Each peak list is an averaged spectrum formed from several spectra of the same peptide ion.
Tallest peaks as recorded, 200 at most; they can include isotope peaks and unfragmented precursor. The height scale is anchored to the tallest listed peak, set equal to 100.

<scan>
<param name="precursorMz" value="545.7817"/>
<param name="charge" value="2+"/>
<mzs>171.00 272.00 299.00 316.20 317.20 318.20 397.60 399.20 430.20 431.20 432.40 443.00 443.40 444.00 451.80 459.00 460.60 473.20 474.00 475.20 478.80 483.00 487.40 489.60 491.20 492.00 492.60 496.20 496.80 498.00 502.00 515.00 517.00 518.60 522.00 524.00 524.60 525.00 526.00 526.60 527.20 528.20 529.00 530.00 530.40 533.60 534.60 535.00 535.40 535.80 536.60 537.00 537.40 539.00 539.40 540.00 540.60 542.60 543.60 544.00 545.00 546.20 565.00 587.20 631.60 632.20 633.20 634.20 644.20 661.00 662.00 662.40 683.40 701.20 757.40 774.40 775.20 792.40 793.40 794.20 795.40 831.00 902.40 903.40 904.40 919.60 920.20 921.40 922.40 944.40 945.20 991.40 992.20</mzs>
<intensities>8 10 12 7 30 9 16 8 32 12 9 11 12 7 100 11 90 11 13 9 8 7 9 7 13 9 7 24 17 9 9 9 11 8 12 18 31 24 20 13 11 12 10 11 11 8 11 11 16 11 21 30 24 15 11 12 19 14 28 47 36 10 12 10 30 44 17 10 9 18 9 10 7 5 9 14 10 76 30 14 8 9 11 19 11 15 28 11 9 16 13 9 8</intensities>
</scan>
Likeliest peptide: VAQC(cam)SDLGLK (prob. 99%)
Modifications: carbamidomethylation on C4
Monoisotopic mass: 1089.5488 Da
Intensity explained: 31%
Fragment ions: 460.60 [y8++]; 792.40 [y7]; 632.20 [y6]; 430.20 [y4]; 793.40 [y7 isotope]; 537.00 [prec-H2O++]; 317.20 [y3]; 920.20 [y8]; 661.00 [b6]; 633.20 [y6 isotope]; 944.40 [b9]; 299.00 [b3]; 528.20 [y5-NH3 or b5-H2O]; 431.20 [y4 isotope]; 459.00 [b4]; 991.40 [y9]; 662.00 [b6 isotope]; 171.00 [b2]

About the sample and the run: Derived from Danio rerio. These are CID spectra. Fragment tolerance: 0.5 m/z.